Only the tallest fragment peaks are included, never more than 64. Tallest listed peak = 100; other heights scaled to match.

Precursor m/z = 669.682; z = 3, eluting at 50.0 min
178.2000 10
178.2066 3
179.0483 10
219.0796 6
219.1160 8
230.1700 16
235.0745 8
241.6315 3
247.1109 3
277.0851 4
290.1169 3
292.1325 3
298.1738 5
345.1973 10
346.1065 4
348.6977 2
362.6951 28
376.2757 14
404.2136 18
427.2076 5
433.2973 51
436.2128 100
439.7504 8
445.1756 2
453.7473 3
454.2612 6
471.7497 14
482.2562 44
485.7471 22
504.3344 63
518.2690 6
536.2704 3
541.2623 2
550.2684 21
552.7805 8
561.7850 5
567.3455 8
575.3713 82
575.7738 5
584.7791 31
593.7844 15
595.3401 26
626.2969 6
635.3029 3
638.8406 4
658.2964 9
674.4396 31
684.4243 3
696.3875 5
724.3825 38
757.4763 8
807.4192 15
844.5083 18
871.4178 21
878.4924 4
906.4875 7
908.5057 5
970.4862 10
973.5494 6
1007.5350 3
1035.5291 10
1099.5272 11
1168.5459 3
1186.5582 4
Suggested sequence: [+229.1629]-DHIEM[+15.9949]VESM[+15.9949]VAAGK[+229.1629], probability 99%
Elemental formula: C79[13C]8H145N19[15N]2O28S2
Matched intensity: 85%
Backbone bonds with an ion: 13 of 13
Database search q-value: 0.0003
From protein: Adenosine 5'-monophosphoramidase HINT3 (Hint3, Q9CPS6)
Protein positions: 85-98
Measured neutral mass: 2006.024 Da
Residues whose order the peaks leave open: none
Matched peaks: {"219.1160": "internal M[+15.9949]V-CO", "230.1700": "intact tag", "235.0745": "internal SM[+15.9949]", "241.6315": "b2++", "247.1109": "internal M[+15.9949]V", "277.0851": "internal EM[+15.9949]", "298.1738": "b3++", "345.1973": "b1", "362.6951": "b4++", "376.2757": "y1", "427.2076": "b5-H2O++", "433.2973": "y2", "436.2128": "b5++", "454.2612": "a2", "482.2562": "b2", "485.7471": "b6++", "504.3344": "y3", "541.2623": "b7-H2O++", "550.2684": "b7++", "567.3455": "a3", "575.3713": "y4", "584.7791": "b8-H2O++", "593.7844": "b8++", "595.3401": "b3", "658.2964": "b9-H2O++", "674.4396": "y5", "696.3875": "a4", "724.3825": "b4", "757.4763": "y6-CH4SO", "807.4192": "b5-CH4SO", "844.5083": "y7-CH4SO", "871.4178": "b5", "906.4875": "b6-CH4SO", "908.5057": "y7", "970.4862": "b6", "973.5494": "y8-CH4SO", "1035.5291": "b7-CH4SO", "1099.5272": "b7", "1168.5459": "b8-H2O", "1186.5582": "b8"}

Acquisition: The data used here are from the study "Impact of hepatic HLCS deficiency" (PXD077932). Organism of origin: Mus musculus. Conditions of this sample: run type: fraction series; material: liver; genotype: Hlcs floxed; time: 24 h fasted; tmt mix: eGFP-injected control and iCre-injected Hlcs liver knockout; fraction: 18. The peptides come from proteins digested with trypsin. Precursors were fragmented using HCD; instrument: Orbitrap Fusion Lumos.